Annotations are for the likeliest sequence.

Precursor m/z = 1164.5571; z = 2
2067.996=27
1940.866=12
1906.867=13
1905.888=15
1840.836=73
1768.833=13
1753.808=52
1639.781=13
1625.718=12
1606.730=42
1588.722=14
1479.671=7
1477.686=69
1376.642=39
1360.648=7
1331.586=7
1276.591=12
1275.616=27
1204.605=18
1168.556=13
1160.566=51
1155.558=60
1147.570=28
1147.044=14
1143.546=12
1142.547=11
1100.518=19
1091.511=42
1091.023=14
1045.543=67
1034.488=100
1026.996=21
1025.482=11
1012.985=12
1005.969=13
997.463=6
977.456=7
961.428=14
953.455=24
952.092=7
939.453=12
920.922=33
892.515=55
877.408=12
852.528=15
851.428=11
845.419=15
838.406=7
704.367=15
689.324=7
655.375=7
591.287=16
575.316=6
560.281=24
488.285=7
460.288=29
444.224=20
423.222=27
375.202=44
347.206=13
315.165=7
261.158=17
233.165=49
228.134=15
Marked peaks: 423.222 = y3 +FEK, 560.281 = y4 +H, 689.324 = y5 +E, 845.419 = y6 +R, 1045.543 = y8 +SL, 1160.566 = y9 +D, 1275.616 = y10 +D, 1376.642 = y11 +T, 1477.686 = y12 +T, 1606.730 = y13 +E, 1753.808 = y14 +F, 877.408 = y14++, 1840.836 = y15 +S, 920.922 = y15++, 977.456 = y16++ +L, 1005.969 = y17++ +G, 2067.996 = y18 +G, 1034.488 = y18++, 1091.023 = y19++ +I, 261.158 = b2 +FI, 375.202 = b4 +GG, 488.285 = b5 +L, 575.316 = b6 +S, 851.428 = b8 +FE, 1168.556 = b11 +TTD, 1639.781 = b15, 1768.833 = b16 +E, 1905.888 = b17 +H, 953.455 = b17++, 1026.996 = b18++ +F, 1091.511 = b19++ +E, 1142.547 = y9-H2O, 1143.546 = y9-NH3, 1588.722 = y13-H2O, 997.463 = y17-NH3++, 1025.482 = y18-H2O++, 704.367 = b7-H2O, 233.165 = a2, 347.206 = a4, 460.288 = a5, 1155.558 = precursor-H2O++, 228.134 = internal IGG, 315.165 = internal GGLS
Hits:
  FIGGLSFETTDDSLREHFEK (very strong, 99%)
Modified residues: none | Chemical formula: C104H154N26O35 | Calculated mass: 2327.1070 Da | Explained intensity: 79% | Bonds covered: 18 of 19 | Protein: Heterogeneous nuclear ribonucleoprotein A3 (HNRNPA3, P51991) | Residues: 38-57 | Taxon: Homo sapiens | Order taken from the database: S13-L14

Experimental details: Sampled organism(s): Homo sapiens. Sample details: run type: fraction series; strain: Hep3B; material: cells; health: hepatocellular carcinoma; method: Q Exactive, data-dependent LC-MS/MS; fraction: fraction 10. Tandem mass spectra were obtained by HCD.